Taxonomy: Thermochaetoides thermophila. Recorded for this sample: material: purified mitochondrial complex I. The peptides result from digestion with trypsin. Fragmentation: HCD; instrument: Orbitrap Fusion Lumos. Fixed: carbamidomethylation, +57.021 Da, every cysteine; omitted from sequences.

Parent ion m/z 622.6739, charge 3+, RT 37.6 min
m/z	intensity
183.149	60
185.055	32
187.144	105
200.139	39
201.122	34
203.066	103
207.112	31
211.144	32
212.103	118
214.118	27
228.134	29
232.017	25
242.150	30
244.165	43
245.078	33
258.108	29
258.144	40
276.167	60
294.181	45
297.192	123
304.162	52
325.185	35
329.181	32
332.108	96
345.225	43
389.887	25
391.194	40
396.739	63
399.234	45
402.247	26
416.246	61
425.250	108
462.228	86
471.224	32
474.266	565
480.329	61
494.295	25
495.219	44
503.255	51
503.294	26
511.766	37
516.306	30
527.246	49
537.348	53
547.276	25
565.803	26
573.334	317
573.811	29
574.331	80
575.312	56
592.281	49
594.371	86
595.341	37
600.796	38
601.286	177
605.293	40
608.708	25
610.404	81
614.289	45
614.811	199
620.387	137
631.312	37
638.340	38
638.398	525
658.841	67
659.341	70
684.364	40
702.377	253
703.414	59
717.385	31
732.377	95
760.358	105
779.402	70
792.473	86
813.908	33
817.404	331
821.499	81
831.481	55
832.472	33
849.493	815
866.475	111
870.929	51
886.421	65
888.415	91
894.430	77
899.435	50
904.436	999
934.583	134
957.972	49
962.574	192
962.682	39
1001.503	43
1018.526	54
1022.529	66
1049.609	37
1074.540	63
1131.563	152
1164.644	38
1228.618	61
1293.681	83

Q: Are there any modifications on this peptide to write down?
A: No, nothing to report.

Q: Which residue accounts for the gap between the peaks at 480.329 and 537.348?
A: That is a gap of 57.019, so it matches glycine (G) (residue mass 57.021).

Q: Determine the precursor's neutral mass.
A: 1865.000 Da, found by subtracting 1.00728 from the m/z and multiplying the difference by 3.

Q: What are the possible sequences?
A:
  RPLLGTPGGISDEVGLER	very strong

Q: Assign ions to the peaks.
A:
internal SD-H2O	185.055
internal IS	201.122
internal SD	203.066
internal PGG	212.103
internal GGI	228.134
internal DE	245.078
internal GIS	258.144
y2	304.162
internal PGGI	325.185
internal SDE	332.108
b8^2	396.739
y3-H2O	399.234
b9-H2O^2	416.246
b9^2	425.250
y4	474.266
b4	480.329
b11-H2O^2	516.306
internal PGGISD	527.246
b5	537.348
y5	573.334
b12-H2O^2	573.811
a6	610.404
y12^2	614.811
b6-H2O	620.387
b13-H2O^2	638.340
b6	638.398
y6-H2O	684.364
y6	702.377
b8	792.473
y7	817.404
a9	821.499
b9-H2O	831.481
b9-NH3	832.472
b9	849.493
y8-H2O	886.421
y8	904.436
a10	934.583
b10	962.574
b11	1049.609
y10	1074.540
y11	1131.563
b12	1164.644
y12	1228.618
b13	1293.681
Another precursor seems to contribute: LPPNAPLYLQEQAEQR/3 at m/z 623.00, with b2 211.144, y4 503.255, y5 631.312, b7 703.414, y6 760.358, b8 866.475, y7 888.415, y8 1001.503